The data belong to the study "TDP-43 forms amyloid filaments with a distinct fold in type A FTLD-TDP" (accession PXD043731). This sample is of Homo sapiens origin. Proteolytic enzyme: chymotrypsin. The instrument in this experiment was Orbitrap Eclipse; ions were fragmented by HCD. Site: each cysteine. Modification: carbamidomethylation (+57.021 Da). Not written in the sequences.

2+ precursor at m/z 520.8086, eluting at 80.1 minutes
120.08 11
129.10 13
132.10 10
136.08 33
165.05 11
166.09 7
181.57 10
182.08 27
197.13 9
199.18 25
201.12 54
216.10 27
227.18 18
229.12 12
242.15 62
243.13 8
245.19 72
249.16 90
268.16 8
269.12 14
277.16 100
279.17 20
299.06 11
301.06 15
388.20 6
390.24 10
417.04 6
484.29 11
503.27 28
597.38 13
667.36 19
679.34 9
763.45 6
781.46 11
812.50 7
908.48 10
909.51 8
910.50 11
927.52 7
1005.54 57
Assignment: LDVRIPSQL
Chance of being right: 99%
Not ruled out: none in contention
PTMs: none
Formula: C46H81N13O14
Calculated mass: 1039.6026 Da
Precursor error: +0.1 ppm
Explained intensity: 25%
Cleavages seen: 6 of 8
Taxon: Homo sapiens
Stretches of unproven order: V3-R4, P6-S7
What each peak is:
y1	132.10
a2	201.12
b2	229.12
y2-H2O	242.15
y2-NH3	243.13
b4	484.29
b5	597.38
b7-H2O	763.45
b7	781.46
y7	812.50
b8	909.51
y8-NH3	910.50
y8	927.52